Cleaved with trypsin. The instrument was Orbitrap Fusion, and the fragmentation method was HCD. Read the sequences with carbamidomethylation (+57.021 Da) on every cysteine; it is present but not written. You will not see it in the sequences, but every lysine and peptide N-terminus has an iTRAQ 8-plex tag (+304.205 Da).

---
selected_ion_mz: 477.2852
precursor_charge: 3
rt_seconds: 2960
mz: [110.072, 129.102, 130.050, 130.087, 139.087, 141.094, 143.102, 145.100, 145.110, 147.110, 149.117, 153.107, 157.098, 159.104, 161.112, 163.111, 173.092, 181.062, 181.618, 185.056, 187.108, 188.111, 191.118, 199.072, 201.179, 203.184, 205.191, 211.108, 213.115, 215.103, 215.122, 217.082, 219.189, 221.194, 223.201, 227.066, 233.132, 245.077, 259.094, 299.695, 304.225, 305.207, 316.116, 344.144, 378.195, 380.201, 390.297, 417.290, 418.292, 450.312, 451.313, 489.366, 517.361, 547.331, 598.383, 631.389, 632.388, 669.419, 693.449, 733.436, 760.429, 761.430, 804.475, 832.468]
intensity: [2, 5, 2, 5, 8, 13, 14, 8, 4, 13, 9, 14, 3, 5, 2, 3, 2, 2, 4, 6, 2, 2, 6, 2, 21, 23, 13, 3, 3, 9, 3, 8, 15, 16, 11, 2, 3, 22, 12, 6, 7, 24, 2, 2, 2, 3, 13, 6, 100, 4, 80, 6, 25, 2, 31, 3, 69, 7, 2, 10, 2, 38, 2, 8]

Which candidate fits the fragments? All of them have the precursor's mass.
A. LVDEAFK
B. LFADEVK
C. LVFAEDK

Choice A (LVDEAFK).

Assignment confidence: 99%
Peak annotations:
451.313  y1
598.383  y2
299.695  y2++
669.419  y3
418.292  b1
517.361  b2
632.388  b3
761.430  b4
832.468  b5
390.297  a1
489.366  a2
733.436  a4
804.475  a5
187.108  internal VD-CO
215.103  internal VD
217.082  internal DE-CO
227.066  internal DE-H2O
245.077  internal DE
344.144  internal VDE